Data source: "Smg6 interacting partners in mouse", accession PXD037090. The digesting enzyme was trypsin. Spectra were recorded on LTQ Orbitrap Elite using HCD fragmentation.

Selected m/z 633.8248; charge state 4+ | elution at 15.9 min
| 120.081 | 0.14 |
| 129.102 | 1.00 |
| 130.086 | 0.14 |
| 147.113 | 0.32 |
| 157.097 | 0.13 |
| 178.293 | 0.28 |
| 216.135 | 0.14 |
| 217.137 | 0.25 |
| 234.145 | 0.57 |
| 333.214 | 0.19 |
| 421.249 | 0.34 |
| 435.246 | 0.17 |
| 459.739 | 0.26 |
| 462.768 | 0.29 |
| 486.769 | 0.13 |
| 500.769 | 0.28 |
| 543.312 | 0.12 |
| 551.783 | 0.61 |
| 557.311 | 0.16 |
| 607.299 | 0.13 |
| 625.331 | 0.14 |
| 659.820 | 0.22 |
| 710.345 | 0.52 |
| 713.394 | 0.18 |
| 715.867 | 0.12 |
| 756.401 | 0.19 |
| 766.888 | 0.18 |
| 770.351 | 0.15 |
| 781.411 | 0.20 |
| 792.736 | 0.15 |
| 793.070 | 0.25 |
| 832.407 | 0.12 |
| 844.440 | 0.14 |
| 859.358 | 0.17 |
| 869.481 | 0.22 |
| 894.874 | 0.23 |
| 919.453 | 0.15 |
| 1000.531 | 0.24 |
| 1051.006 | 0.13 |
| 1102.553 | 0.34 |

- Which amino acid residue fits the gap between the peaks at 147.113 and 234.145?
  The residue matching the gap of 87.032 is serine (S), residue mass 87.032.

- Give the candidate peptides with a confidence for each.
  GVGKREEIMITSEPSHDSFVVSK
Confidence in the match: very high, 99%

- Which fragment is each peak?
  - 120.08: Imm-F
- 129.10: a2
- 130.09: y1-NH3
- 147.11: y1
- 157.10: b2
- 216.14: y2-H2O
- 234.15: y2
- 333.21: y3
- 435.25: b8²⁺
- 459.74: y8²⁺
- 500.77: b9²⁺
- 551.78: y10²⁺
- 557.31: b10²⁺
- 607.30: y11-H2O²⁺
- 659.82: y12²⁺
- 710.35: y13²⁺
- 715.87: b13²⁺
- 756.40: b7
- 766.89: y14²⁺
- 781.41: y7
- 792.74: y21³⁺
- 793.07: y21³⁺ 13C
- 832.41: y15²⁺
- 869.48: b8
- 1000.53: b9
- 1051.01: b19²⁺
- 1102.55: y10

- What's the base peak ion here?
  Ion a2 is the peak at m/z 129.102: the first 2 residues (GV), charge 1+, minus CO.

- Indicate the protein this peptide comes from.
  Testicular spindle-associated protein SHCBP1L (Shcbp1l, Q3TTP0), residues 432 to 454.

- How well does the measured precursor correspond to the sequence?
  By calculation the m/z is 633.8245, which means an error of +0.4 ppm.